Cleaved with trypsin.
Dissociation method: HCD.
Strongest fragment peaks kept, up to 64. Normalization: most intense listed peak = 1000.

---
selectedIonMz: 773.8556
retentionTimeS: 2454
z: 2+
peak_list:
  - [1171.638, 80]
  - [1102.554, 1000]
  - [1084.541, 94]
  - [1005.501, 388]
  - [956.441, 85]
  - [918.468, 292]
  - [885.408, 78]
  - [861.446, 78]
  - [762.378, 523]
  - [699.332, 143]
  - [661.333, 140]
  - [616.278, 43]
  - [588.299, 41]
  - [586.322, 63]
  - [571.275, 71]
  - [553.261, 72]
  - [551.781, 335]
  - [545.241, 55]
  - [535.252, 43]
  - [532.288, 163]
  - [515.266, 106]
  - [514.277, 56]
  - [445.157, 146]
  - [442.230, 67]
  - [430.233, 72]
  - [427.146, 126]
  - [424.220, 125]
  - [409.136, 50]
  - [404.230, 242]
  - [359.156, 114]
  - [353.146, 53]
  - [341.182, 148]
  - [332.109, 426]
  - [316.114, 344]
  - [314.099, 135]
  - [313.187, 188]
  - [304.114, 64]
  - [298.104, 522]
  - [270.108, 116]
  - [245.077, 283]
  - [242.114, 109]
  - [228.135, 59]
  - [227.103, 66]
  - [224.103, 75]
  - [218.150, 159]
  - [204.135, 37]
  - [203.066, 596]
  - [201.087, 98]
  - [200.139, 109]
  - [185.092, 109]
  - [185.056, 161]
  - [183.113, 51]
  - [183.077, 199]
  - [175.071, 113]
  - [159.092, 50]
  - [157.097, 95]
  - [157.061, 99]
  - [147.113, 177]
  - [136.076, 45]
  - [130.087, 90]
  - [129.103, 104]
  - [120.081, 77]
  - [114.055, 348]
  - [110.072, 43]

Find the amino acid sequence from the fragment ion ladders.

Precursor: m/z 773.8556; charge: 2+; neutral mass: 1545.697 Da.

The y series is read from the C-terminus and starts from water plus a proton (19.018):
y1 147.113: +128.095 = K
y2 218.150: +71.037 = A
y3 404.230: +186.080 = W
y4 532.288: +128.058 = Q
y5 661.333: +129.045 = E
y6 762.378: +101.045 = T
y7 861.446: +99.068 = V
y8 918.468: +57.022 = G
y9 1005.501: +87.033 = S
y10 1102.554: +97.053 = P
Step from the final y ion to the whole peptide (MH+): 444.15 = an unresolved gap

Here is the b series, read from the N-terminus and starting from a proton (1.007):
b1 114.055: +113.048 = A with the terminal +42.01
b2 201.087: +87.032 = S
b3 316.114: +115.027 = D
b4 445.157: +129.043 = E

Result: [Acetyl]-ASDEPSGVTEQWAK, 1545.695 Da (calculated).

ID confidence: 99%
Labelled peaks: 1102.554: y10 | 203.066: int. SD | 762.378: y6 | 298.104: b3-H2O | 332.109: int. SDE | 1005.501: y9 | 114.055: b1 | 316.114: b3 | 551.781: y10++ | 918.468: y8 | 245.077: int. DE | 404.230: y3 | 183.077: b2-H2O | 147.113: y1 | 532.288: y4 | 185.056: int. SD-H2O | 218.150: y2 | 341.182: int. PSGV | 445.157: b4 | 661.333: y5 | 314.099: int. SDE-H2O | 427.146: b4-H2O | 359.156: int. TEQ | 175.071: int. SD-CO | 185.092: int. PS | 200.139: y2-H2O | 242.114: int. PSG | 515.266: y4-NH3 | 129.103: y1-H2O | 201.087: b2 | 157.097: int. GV | 1084.541: y10-H2O | 130.087: y1-NH3 | 861.446: y7 | 224.103: int. PSG-H2O | 571.275: int. PSGVTE | 442.230: int. PSGVT | 227.103: int. EP | 514.277: y4-H2O | 159.092: immonium W